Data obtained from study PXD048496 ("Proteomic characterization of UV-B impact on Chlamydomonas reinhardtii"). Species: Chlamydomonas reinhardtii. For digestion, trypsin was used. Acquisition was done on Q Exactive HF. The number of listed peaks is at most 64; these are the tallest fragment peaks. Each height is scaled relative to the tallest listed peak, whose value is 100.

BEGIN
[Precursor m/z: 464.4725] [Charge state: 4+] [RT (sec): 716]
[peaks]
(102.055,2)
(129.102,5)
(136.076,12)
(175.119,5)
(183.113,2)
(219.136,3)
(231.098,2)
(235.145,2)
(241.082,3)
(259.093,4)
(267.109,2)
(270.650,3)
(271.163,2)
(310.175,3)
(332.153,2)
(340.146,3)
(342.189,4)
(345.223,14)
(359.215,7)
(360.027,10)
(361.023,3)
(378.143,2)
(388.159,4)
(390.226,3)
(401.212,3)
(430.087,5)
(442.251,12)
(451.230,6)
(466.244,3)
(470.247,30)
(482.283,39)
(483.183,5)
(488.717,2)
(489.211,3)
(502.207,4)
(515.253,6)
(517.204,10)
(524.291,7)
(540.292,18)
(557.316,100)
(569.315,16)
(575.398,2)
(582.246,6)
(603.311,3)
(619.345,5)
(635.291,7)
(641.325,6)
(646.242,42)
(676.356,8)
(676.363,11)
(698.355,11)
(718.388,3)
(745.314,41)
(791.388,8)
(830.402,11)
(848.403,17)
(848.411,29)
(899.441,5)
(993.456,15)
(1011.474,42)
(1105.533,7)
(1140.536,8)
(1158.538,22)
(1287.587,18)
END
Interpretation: YSHEEVVYGDGHHGLR (90%)
Precursor error: +8.8 ppm | Explained intensity: 45% | From protein: Uncharacterized protein (CHLRE_07g349350v5, A8IU42) | Protein positions: 32-47 | Organism: Chlamydomonas reinhardtii | Residues the ladder does not order: Y1-H3, G14-L15
What each peak is: 175.12 (y1); 345.22 (y3); 482.28 (y4); 619.35 (y5); 310.18 (y5²⁺); 676.36 (y6); 791.39 (y7); 848.41 (y8); 1011.47 (y9); 388.16 (b3); 517.20 (b4); 646.24 (b5); 745.31 (b6); 830.40 (y8-H2O); 993.46 (y9-H2O); 489.21 (a4); 231.10 (EE-CO internal); 241.08 (EE-H2O internal); 259.09 (EE internal); 267.11 (HE internal); 483.18 (SHEE internal); 102.06 (Imm-E); 136.08 (Imm-Y)